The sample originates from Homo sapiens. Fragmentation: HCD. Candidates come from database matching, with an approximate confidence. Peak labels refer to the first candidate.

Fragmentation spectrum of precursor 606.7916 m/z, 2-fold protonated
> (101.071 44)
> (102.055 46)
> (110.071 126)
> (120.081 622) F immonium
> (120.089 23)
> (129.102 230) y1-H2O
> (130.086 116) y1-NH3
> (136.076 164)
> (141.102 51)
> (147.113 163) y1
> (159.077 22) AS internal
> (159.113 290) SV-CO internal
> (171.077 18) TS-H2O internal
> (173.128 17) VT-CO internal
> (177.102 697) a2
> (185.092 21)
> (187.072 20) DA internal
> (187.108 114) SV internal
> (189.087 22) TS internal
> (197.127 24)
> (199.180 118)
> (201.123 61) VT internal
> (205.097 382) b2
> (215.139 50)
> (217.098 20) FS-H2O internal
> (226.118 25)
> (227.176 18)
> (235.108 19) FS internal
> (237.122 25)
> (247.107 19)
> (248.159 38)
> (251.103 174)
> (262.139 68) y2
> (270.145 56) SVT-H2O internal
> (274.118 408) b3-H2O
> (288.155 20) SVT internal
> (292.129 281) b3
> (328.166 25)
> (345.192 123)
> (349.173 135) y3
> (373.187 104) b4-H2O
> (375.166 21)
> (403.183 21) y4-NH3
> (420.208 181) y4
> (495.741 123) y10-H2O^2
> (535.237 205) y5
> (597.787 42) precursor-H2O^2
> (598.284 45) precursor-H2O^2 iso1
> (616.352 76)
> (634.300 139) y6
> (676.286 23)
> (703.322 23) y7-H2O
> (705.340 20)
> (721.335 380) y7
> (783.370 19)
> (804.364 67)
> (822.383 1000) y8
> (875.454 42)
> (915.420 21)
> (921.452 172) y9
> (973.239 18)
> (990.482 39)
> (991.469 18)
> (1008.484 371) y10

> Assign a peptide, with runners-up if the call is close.
GFSVTSVDASDK, 99%

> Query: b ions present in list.
b2 and b3.

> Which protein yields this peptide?
Glycine N-methyltransferase (GNMT, Q14749), residues 79 to 90.